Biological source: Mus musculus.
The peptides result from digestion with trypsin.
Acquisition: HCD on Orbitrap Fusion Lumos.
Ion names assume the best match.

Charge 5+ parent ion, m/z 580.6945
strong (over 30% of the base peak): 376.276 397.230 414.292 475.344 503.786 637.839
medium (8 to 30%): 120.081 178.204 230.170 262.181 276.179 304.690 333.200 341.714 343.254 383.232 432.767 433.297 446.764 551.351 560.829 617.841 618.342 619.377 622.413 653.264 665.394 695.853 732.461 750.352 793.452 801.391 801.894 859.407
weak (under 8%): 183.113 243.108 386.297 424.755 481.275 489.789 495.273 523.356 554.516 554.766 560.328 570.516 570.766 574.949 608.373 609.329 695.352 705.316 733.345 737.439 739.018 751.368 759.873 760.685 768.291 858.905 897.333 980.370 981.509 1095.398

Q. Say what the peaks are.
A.
376.276: y1
475.344: y2
622.413: y3
737.439: y4
981.509: y6
637.839: y8(2+)
695.352: y9(2+)
759.873: y10(2+)
343.254: b1
414.292: b2
551.351: b3
276.179: b3(2+)
608.373: b4
304.690: b4(2+)
665.394: b5
333.200: b5(2+)
793.452: b6
397.230: b6(2+)
446.764: b7(2+)
503.786: b8(2+)
560.328: b9(2+)
617.841: b10(2+)
495.273: b8-17(2+)
609.329: b10-17(2+)
386.297: a2
523.356: a3
243.108: internal-GGQ
120.081: F immonium
230.170: tag ion
560.829: b9(2+) M+1
618.342: b10(2+) M+1

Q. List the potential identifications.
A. [+229.1629]-LAHGGQVNLDM[+15.9949]EDHRDEDFVK[+229.1629] - firm